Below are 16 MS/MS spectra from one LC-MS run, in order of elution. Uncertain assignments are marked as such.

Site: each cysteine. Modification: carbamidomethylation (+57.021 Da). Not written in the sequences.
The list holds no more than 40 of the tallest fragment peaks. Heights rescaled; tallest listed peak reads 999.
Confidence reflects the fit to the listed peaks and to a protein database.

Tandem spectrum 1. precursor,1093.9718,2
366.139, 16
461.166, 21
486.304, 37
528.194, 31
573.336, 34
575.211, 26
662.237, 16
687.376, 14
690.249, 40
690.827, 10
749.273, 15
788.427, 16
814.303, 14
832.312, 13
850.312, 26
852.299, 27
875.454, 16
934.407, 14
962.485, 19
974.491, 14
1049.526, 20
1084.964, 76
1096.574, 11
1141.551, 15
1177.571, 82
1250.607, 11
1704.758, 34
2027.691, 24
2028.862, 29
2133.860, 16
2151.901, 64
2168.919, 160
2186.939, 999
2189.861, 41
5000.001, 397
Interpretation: DGSNSNSSTSSNSSSTNSPLTR (0.90)
Annotated peaks: b5 (461.166) | y4 (486.304) | y5 (573.336) | b6 (575.211) | b7 (662.237) | y6 (687.376) | b8 (749.273) | y7 (788.427) | b9-H2O (832.312) | b9 (850.312) | y8 (875.454) | y9 (962.485) | y10 (1049.526) | prec-H2O++ (1084.964) | y12 (1250.607) | prec (2186.939)

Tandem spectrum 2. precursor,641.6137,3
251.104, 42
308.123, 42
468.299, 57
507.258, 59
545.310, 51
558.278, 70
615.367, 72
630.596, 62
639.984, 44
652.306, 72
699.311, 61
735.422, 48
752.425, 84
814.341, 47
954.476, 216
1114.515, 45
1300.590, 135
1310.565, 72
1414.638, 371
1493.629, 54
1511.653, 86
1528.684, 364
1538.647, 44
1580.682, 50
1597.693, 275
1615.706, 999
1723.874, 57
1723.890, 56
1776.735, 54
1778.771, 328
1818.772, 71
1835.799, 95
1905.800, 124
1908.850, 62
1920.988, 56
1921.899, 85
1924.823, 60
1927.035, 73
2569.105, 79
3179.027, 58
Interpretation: SGYSNNWCSDHFIHAK (0.99)
Annotated peaks: int YS (251.104) | b3 (308.123) | y4 (468.299) | y5 (615.367) | y11-NH3++ (699.311) | y6 (752.425) | y8 (954.476) | y9 (1114.515) | y10 (1300.590) | y11 (1414.638) | y12-NH3 (1511.653) | y12 (1528.684) | y13-H2O (1597.693) | y13 (1615.706) | b15 (1776.735) | y14 (1778.771) | y15-NH3 (1818.772) | y15 (1835.799)

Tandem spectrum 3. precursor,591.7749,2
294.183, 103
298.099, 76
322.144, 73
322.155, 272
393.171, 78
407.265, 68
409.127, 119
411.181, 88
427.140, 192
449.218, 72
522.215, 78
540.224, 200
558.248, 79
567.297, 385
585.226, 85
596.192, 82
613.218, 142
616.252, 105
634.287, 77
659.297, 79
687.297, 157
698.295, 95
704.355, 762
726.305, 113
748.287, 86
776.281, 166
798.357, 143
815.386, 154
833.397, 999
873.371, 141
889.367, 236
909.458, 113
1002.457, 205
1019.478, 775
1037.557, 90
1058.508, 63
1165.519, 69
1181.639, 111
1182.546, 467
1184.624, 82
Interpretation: YWEHCLFK (0.99)
Annotated peaks: y2 (294.183) | int HC (298.099) | a2 (322.155) | y3 (407.265) | int EHC-H2O (409.127) | int HCL (411.181) | int EHC (427.140) | int EHCL (540.224) | int HCLF (558.248) | y4 (567.297) | int WEHC (613.218) | b4 (616.252) | y5 (704.355) | a5 (748.287) | b5 (776.281) | y6-H2O (815.386) | y6 (833.397) | b6 (889.367) | y7-NH3 (1002.457) | y7 (1019.478) | prec (1182.546)

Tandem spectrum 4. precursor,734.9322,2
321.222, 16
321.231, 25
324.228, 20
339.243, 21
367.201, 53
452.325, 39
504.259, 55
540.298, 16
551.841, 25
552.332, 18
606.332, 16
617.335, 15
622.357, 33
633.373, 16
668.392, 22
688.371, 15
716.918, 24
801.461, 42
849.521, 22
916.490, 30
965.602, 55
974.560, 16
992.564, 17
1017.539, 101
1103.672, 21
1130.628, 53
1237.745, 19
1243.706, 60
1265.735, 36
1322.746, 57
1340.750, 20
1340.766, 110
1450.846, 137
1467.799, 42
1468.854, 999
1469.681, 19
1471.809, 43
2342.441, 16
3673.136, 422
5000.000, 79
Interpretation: KPLITDLALHYGK (0.99)
Annotated peaks: b3-H2O (321.231) | int PLI (324.228) | b3 (339.243) | y3 (367.201) | b4 (452.325) | y4 (504.259) | b10++ (551.841) | y5 (617.335) | y11++ (622.357) | b11++ (633.373) | b6 (668.392) | y6 (688.371) | y7 (801.461) | y8 (916.490) | b9 (965.602) | y9 (1017.539) | y10 (1130.628) | y11 (1243.706) | b11 (1265.735) | b12 (1322.746) | y12 (1340.750) | prec (1468.854)

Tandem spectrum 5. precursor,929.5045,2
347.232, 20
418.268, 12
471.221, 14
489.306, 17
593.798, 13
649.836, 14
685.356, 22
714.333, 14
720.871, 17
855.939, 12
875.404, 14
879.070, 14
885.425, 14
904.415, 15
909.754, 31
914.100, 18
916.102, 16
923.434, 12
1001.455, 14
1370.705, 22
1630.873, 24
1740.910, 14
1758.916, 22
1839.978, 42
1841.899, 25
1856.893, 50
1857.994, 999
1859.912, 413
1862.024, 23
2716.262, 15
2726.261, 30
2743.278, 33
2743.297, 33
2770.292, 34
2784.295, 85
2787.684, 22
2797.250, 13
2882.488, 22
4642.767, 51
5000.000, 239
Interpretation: VQNEKDTADALLAAAISK (0.90)
Annotated peaks: y3 (347.232) | y4 (418.268) | b4 (471.221) | y5 (489.306) | b12++ (649.836) | b13++ (685.356) | b6 (714.333) | b14++ (720.871) | b9 (1001.455) | y16 (1630.873) | y17-H2O (1740.910) | y17 (1758.916) | prec (1857.994)

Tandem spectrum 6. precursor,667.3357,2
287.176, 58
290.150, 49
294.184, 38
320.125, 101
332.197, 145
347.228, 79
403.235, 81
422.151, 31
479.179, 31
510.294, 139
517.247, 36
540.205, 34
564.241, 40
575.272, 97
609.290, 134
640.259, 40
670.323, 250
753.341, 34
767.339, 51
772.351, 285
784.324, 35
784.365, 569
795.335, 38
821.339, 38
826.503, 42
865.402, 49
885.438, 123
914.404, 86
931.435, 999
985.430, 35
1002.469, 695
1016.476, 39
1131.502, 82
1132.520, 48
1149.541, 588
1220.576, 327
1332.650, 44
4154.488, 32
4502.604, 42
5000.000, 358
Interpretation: IAFAFNCYSLK (0.99)
Annotated peaks: int AFA (290.150) | b3 (332.197) | y3 (347.228) | b4 (403.235) | int FNC (422.151) | y4 (510.294) | y9++ (575.272) | y5 (670.323) | y6-NH3 (767.339) | y6 (784.365) | y7-NH3 (914.404) | y7 (931.435) | y8 (1002.469) | y9-NH3 (1132.520) | y9 (1149.541) | y10 (1220.576)
Probable second peptide in the scan: GFDMIYGEEFK [z=2] - y2 (294.184) | b3 (320.125) | y5 (609.290) | y6 (772.351) | y7 (885.438) | y8 (1016.476) | y9 (1131.502)

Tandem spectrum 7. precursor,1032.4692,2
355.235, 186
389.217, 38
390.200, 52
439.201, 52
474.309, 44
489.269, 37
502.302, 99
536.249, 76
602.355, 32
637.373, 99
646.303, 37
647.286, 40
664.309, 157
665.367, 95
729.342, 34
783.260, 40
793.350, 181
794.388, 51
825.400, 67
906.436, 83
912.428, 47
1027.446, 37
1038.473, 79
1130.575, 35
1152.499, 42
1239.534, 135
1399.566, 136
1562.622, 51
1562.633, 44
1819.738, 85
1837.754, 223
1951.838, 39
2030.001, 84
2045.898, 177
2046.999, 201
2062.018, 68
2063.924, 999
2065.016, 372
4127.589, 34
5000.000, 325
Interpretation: LLQFYCSDMLEQCQTK (0.99)
Annotated peaks: b3 (355.235) | int LQF (389.217) | a4 (474.309) | b4 (502.302) | y4 (536.249) | a5 (637.373) | y5-H2O (646.303) | y5-NH3 (647.286) | y5 (664.309) | b5 (665.367) | y6 (793.350) | b6 (825.400) | y7 (906.436) | b7 (912.428) | b8 (1027.446) | y9 (1152.499) | y10 (1239.534) | y11 (1399.566) | y12 (1562.633) | y14-H2O (1819.738) | y14 (1837.754) | prec (2063.924)

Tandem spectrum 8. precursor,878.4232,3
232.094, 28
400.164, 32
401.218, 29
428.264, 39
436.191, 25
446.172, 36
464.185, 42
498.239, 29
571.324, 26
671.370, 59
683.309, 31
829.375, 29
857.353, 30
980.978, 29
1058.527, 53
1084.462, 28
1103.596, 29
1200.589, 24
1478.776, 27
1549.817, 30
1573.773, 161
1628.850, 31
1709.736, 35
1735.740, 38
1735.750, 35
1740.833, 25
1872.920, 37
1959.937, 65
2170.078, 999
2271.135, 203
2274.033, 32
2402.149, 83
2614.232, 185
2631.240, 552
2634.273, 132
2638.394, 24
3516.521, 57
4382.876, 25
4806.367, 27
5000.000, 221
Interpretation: SGSMTPLSCYAHPFELTHLESLR (0.90)
Annotated peaks: b3 (232.094) | a5 (436.191) | b5-H2O (446.172) | b5 (464.185) | y11++ (671.370) | b10 (1084.462) | y12 (1478.776) | y13 (1549.817) | y15 (1872.920) | y16 (1959.937) | y18 (2170.078) | y19 (2271.135) | y20 (2402.149)

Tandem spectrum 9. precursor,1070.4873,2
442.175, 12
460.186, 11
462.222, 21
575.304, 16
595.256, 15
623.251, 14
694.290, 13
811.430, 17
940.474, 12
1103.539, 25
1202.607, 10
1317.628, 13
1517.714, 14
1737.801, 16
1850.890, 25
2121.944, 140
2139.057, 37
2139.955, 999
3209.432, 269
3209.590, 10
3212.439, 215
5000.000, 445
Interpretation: ECLGYAEDVYEHVLGEEK (0.90)
Annotated peaks: b4-H2O (442.175) | b4 (460.186) | y4 (462.222) | y5 (575.304) | a5 (595.256) | b5 (623.251) | b6 (694.290) | y7 (811.430) | y8 (940.474) | y9 (1103.539) | y10 (1202.607) | y11 (1317.628) | y13 (1517.714) | y15 (1737.801) | y16 (1850.890) | prec (2139.955)

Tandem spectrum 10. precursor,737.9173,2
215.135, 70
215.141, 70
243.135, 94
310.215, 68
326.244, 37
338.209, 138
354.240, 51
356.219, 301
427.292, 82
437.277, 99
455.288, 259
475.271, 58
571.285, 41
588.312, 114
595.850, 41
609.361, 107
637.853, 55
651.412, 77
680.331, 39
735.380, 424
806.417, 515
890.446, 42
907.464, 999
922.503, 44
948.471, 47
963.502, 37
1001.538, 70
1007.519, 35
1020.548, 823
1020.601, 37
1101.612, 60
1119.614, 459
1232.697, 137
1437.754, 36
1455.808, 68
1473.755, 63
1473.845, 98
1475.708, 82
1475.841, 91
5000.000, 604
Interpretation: EIIVLTAFNAVER (0.99)
Source protein: Piezo-type mechanosensitive ion channel component (XAT740_LOCUS34957, A0A815M6G6)
Protein positions: 2631-2643
Annotated peaks: a2 (215.141) | b2 (243.135) | int IIV (326.244) | b3-H2O (338.209) | b3 (356.219) | a4 (427.292) | b4-H2O (437.277) | b4 (455.288) | y5-NH3 (571.285) | y5 (588.312) | b6-H2O (651.412) | y6 (735.380) | y7 (806.417) | y8-NH3 (890.446) | y8 (907.464) | y9 (1020.548) | y10-H2O (1101.612) | y10 (1119.614) | y11 (1232.697)

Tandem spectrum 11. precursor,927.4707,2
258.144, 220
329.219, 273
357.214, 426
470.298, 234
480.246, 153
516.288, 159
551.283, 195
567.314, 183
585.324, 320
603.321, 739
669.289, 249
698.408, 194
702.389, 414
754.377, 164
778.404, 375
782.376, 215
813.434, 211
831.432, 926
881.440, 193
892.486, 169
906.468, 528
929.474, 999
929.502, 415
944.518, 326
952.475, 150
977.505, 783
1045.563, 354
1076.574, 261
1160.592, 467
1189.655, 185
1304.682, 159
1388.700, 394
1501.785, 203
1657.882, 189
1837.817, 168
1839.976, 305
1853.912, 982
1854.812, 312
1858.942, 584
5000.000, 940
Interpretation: TCSICLNLLTTFPSAR (0.60); alternatively YQKRCVACALVNNTR at M+1 (0.15)
Annotated peaks under the best match: y8 (892.486)

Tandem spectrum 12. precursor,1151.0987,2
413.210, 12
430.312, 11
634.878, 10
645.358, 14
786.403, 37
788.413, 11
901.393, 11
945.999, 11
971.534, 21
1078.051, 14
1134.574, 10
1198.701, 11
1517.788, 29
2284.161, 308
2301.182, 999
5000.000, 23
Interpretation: QGFEQSQIDALLHQFEIGIK (0.60)
Annotated peaks: y11++ (634.878) | b8-NH3 (901.393) | y8 (971.534) | b19++ (1078.051) | prec (2301.182)

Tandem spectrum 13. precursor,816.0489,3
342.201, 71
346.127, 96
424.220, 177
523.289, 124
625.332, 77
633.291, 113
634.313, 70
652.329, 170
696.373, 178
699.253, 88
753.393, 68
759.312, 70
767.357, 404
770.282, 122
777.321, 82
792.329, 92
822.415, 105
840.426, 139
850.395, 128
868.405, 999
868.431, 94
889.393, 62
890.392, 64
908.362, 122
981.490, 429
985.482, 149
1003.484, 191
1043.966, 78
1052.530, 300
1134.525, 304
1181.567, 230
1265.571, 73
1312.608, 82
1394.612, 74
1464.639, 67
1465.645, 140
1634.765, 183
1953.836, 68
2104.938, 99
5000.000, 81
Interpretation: IIDPWAGSYMMEALTDEVYNK (0.99)
Source protein: methylmalonyl-CoA mutase (EDS130_LOCUS31879, A0A815FGZ2)
Protein positions: 410-430
Annotated peaks: b3 (342.201) | int TDE (346.127) | y3 (424.220) | y4 (523.289) | b5 (625.332) | y5-H2O (634.313) | y5 (652.329) | b6 (696.373) | b7 (753.393) | y6 (767.357) | b8-H2O (822.415) | b8 (840.426) | y7-H2O (850.395) | y7 (868.405) | y8 (981.490) | b9-H2O (985.482) | b9 (1003.484) | y18-H2O++ (1043.966) | y9 (1052.530) | b10 (1134.525) | y10 (1181.567) | b11 (1265.571) | y11 (1312.608) | b12 (1394.612) | b13 (1465.645) | y18 (2104.938)

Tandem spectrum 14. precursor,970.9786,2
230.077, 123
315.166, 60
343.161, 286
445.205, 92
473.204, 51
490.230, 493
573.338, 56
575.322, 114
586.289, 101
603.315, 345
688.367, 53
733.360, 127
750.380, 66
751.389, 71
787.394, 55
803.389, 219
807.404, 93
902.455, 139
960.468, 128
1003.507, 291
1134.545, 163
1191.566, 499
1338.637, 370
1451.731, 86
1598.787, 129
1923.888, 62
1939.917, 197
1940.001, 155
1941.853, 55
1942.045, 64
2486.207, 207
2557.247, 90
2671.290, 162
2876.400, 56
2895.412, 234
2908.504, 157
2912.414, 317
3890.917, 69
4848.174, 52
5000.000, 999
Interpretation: DNIFIFGMTVDDVDALR (0.99)
Annotated peaks: b2 (230.077) | a3 (315.166) | b3 (343.161) | b4-NH3 (473.204) | b4 (490.230) | y5 (573.338) | a5 (575.322) | b5-NH3 (586.289) | b5 (603.315) | y6 (688.367) | b6-NH3 (733.360) | b6 (750.380) | y7 (803.389) | b7 (807.404) | y8 (902.455) | y9 (1003.507) | y10 (1134.545) | y11 (1191.566) | y12 (1338.637) | y13 (1451.731) | y14 (1598.787)

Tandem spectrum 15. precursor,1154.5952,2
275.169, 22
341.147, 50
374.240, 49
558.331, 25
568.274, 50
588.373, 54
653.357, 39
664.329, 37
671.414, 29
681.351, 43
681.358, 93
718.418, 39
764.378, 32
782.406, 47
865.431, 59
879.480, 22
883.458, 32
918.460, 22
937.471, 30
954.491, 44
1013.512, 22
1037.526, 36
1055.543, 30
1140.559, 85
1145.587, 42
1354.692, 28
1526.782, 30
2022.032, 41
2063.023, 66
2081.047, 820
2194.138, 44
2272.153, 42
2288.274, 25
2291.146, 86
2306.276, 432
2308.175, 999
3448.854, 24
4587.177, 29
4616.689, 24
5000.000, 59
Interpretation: NLPDQLTTATIEMYETIVQK (0.99)
Annotated peaks: y2 (275.169) | int PDQ (341.147) | y3 (374.240) | b5 (568.274) | y5 (588.373) | b6-NH3 (664.329) | b6 (681.358) | b7 (782.406) | b8 (883.458) | b9-NH3 (937.471) | b9 (954.491) | b10-H2O (1037.526) | b10 (1055.543) | y9 (1140.559) | prec-H2O++ (1145.587) | y11 (1354.692) | y13 (1526.782) | y18-H2O (2063.023) | y18 (2081.047) | y19 (2194.138) | prec (2308.175)

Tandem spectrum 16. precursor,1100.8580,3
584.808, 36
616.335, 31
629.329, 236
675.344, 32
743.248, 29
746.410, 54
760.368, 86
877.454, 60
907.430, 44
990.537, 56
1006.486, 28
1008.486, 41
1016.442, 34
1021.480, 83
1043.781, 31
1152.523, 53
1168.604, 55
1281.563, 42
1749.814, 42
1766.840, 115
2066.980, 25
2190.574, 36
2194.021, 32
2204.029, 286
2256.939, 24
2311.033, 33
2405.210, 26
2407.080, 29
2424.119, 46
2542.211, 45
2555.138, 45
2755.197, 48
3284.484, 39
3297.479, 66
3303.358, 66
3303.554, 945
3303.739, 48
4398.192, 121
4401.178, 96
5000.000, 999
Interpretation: AIYAVDLMLDENGQPYLLEMNFMPDIER (0.90)
Annotated peaks: int PYLLE (616.335) | y5 (629.329) | b7 (746.410) | y6 (760.368) | b8 (877.454) | y7 (907.430) | b9 (990.537) | y8 (1021.480) | y9 (1152.523) | y10 (1281.563) | y14-H2O (1749.814) | y17 (2066.980) | y19 (2311.033) | y20-NH3 (2407.080) | y20 (2424.119) | y21 (2555.138)

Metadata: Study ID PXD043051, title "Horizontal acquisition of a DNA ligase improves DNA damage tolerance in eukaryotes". The origin of the sample is Adineta vaga. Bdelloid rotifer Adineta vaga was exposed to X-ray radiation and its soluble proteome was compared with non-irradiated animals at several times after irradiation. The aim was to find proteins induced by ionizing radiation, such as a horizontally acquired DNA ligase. Conditions of this sample: material: whole animal soluble protein extract. Protease used: trypsin. Instrument: timsTOF Pro.